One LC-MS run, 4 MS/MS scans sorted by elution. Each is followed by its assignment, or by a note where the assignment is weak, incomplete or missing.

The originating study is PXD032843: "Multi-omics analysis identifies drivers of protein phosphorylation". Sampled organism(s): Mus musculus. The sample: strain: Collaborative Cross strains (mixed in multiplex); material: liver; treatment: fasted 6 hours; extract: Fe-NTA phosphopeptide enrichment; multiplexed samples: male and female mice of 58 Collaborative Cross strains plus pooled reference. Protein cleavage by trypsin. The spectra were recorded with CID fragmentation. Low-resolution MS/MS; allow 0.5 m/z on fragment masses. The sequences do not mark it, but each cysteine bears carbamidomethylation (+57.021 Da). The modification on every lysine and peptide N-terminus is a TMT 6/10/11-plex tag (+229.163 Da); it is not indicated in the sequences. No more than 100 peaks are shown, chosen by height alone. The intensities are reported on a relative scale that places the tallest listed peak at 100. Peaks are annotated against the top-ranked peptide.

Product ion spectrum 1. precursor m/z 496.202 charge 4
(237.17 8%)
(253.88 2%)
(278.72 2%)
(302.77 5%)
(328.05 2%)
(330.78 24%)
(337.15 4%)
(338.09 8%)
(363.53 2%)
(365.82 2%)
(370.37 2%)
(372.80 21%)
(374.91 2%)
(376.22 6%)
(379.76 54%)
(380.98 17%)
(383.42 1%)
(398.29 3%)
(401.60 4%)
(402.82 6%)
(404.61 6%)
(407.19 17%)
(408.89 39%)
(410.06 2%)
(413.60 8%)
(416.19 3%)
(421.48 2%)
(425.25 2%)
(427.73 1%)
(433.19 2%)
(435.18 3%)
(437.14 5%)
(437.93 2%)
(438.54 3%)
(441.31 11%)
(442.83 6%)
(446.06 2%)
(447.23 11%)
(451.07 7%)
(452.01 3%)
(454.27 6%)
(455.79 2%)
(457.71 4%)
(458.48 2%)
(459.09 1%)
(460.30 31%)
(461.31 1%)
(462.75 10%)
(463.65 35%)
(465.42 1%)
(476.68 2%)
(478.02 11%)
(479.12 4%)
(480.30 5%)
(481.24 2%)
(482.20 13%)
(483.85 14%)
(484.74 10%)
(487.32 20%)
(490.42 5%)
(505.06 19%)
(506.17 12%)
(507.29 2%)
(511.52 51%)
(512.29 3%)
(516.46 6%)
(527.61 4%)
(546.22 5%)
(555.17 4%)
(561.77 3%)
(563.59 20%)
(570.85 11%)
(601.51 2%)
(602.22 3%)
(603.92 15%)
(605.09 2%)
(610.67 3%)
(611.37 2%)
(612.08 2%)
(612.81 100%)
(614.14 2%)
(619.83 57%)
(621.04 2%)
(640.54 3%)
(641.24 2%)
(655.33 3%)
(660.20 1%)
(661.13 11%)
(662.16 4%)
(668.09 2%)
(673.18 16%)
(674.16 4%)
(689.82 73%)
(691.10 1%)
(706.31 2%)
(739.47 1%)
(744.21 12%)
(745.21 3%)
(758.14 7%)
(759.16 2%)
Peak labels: 338.09 y2, 379.76 y6++, 407.19 y3-H3PO4, 408.89 b8+++, 441.31 b9+++, 460.30 b10+++, 505.06 y3, 511.52 b6++, 603.92 b8-H2O++ or y4, 612.81 b8++, 661.13 y5, 662.16 y5 isotope, 689.82 b10++, 758.14 y6, 759.16 y6 isotope
Top candidate: Y[Phospho]HGHSMSDPGVS[Phospho]YR
Assignment confidence: 85%
Not ruled out: YHGHS[Phospho]MSDPGVS[Phospho]YR (5%)
Same sequence; the site is what is uncertain.

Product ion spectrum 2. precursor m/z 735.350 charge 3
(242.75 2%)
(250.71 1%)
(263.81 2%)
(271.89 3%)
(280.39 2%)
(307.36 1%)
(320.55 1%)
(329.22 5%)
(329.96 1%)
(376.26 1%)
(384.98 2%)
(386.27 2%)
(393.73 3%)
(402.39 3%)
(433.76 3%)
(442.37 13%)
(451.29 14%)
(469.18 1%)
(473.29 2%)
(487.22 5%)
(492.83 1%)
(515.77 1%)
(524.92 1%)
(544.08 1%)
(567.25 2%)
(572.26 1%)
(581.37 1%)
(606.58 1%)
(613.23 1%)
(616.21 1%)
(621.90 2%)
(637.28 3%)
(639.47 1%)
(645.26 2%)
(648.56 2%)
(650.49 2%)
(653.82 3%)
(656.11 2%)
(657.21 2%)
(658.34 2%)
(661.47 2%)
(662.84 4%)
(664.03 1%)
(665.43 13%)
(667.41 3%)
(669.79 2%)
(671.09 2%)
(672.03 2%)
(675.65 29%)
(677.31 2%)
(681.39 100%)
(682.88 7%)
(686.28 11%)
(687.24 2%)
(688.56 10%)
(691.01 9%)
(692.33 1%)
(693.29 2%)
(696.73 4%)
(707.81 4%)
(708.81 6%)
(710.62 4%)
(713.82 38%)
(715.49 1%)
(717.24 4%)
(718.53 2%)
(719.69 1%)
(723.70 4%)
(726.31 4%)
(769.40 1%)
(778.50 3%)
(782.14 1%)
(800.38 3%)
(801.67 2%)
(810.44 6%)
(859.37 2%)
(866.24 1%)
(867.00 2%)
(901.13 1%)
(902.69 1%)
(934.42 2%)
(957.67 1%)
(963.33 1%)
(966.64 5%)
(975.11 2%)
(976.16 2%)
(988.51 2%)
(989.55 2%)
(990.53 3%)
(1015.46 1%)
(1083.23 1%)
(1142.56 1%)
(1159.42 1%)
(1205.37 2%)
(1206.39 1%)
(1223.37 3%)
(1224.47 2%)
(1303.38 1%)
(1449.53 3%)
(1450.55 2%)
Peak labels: 271.89 b2++, 329.22 b3++, 393.73 b4++, 442.37 b8+++ or b5-H2O++, 451.29 b5++, 487.22 y4, 653.82 b8-H2O++, 657.21 b3, 662.84 b8++, 713.82 y6, 810.44 b11-H3PO4++, 966.64 b14-H3PO4++, 1449.53 y12-H3PO4, 1450.55 y12-H3PO4 isotope
Top candidate: RRDEDM[Oxidation]LYS[Phospho]PELAQR
Assignment confidence: 99%
Not ruled out: none found

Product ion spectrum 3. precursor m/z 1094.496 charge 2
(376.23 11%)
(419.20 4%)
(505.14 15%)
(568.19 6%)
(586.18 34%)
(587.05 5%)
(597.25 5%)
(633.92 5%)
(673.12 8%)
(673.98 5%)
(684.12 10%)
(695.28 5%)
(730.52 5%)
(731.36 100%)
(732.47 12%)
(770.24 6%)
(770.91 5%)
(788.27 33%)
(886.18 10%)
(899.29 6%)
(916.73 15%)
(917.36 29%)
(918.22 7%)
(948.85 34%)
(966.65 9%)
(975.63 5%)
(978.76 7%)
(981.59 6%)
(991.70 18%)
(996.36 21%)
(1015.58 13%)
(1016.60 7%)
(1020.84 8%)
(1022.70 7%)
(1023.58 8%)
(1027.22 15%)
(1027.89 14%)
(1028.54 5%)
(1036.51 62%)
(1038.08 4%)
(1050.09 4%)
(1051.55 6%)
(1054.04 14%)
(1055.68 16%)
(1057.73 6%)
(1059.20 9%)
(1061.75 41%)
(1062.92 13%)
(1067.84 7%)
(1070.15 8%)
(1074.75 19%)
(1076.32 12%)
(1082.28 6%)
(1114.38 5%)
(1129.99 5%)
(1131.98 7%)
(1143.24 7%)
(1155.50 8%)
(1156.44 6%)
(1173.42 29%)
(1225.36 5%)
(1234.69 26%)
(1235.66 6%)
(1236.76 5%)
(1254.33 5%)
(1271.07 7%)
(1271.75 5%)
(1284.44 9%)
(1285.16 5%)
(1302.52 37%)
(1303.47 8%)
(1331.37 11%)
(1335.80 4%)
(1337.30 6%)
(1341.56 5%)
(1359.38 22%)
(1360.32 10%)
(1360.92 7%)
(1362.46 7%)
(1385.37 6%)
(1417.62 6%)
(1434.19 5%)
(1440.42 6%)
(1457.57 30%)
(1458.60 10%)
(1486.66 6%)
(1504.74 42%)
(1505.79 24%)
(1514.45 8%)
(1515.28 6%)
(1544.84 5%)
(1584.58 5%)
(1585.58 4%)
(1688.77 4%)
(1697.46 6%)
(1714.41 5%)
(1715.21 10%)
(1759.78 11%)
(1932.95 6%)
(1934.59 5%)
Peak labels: 376.23 y1, 505.14 y2, 586.18 b4-H3PO4, 587.05 b4-H3PO4 isotope, 673.12 b5-H3PO4, 684.12 b4, 731.36 y4, 732.47 y4 isotope, 788.27 b6-H3PO4, 886.18 b6, 917.36 y5 or b7-H3PO4, 1028.54 y6-NH3, 1143.24 b8, 1155.50 y7-H2O, 1173.42 b9-H3PO4 or y7, 1254.33 b9-NH3, 1284.44 y8-H2O, 1302.52 y8, 1303.47 y8 isotope, 1359.38 b10-H3PO4, 1360.32 b10-H3PO4 isotope, 1417.62 y9, 1440.42 b10-NH3, 1457.57 b10, 1458.60 b10 isotope, 1486.66 y10-H2O, 1504.74 y10, 1505.79 y10 isotope, 1688.77 y12-H3PO4, 1759.78 y13-H3PO4
Top candidate: TAS[Phospho]DSDEQQWPEEK
Assignment confidence: 60%
Not ruled out: TASDS[Phospho]DEQQWPEEK (25%); T[Phospho]ASDSDEQQWPEEK (15%)
Same sequence; the site is what is uncertain.

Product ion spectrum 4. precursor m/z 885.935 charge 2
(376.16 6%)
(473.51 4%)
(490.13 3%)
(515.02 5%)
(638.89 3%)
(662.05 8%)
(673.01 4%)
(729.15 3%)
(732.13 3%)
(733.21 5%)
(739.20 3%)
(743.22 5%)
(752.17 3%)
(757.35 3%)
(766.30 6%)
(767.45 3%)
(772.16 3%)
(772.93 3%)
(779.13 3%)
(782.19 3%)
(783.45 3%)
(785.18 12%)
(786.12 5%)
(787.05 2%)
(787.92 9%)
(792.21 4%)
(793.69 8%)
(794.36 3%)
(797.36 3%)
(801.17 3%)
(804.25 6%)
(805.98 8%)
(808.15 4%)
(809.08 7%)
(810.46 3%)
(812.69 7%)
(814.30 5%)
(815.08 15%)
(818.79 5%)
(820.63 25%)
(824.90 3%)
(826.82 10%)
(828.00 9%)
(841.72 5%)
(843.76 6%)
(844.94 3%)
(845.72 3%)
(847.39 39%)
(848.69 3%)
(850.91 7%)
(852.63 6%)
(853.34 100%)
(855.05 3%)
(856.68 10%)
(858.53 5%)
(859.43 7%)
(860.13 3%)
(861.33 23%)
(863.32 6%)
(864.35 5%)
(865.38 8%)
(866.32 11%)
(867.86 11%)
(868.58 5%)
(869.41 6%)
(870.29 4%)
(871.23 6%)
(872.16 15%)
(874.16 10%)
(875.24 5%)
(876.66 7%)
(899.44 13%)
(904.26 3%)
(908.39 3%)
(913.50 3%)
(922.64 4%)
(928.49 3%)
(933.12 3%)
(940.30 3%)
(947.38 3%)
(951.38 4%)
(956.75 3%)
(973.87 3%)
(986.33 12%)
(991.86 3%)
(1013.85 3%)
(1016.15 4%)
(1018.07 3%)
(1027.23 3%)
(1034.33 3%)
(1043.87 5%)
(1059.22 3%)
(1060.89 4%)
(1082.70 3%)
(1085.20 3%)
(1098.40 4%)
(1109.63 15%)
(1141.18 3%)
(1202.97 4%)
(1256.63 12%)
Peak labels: 515.02 y4, 662.05 y5, 785.18 b5, 786.12 b5 isotope, 872.16 y7, 899.44 b6, 986.33 y8, 1109.63 b8, 1256.63 b9
Top candidate: VTQQVNPIFSNS[Phospho]Q
Assignment confidence: 75%
Not ruled out: VTQQVNPIFS[Phospho]NSQ (15%)
Same sequence; the site is what is uncertain.